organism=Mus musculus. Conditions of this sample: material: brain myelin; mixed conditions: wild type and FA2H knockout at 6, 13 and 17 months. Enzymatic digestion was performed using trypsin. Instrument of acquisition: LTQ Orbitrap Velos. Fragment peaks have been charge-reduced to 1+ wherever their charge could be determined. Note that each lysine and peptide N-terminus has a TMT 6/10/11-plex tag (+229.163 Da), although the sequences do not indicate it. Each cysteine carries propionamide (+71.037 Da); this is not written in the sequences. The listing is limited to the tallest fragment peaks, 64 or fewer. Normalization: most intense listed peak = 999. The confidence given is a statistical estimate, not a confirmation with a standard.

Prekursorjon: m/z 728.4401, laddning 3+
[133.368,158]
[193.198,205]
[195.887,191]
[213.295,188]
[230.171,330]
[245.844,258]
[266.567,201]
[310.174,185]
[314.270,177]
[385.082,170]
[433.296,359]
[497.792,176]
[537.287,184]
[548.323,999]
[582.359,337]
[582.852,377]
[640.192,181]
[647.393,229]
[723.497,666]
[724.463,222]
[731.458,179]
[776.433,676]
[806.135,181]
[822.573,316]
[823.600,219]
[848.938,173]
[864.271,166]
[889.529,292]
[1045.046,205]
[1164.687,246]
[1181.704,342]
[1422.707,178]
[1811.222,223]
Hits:
  LPLAVVGSNTIIEVN[Deamidated]GK (confidence 99%)
Modified residues: deamidation on N15
Chemical formula: C93[13C]8H173N21[15N]2O29
Theoretical neutral mass: 2182.2979 Da
Matched intensity: 48%
Backbone bonds with an ion: 8 of 16
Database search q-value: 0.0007
Source protein: Septin-7 (Septin7, O55131)
Location: 243-259
Species: Mus musculus
Residues whose order the peaks leave open: L1-V5, G7-T10, G16-K17
Peak identities: y2 = 433.296, y3 = 548.323, y4 = 647.393, y5 = 776.433, y6 = 889.529, b5 = 723.497, b6 = 822.573, b10 = 1181.704, b10-NH3 = 1164.687, whole tag = 230.171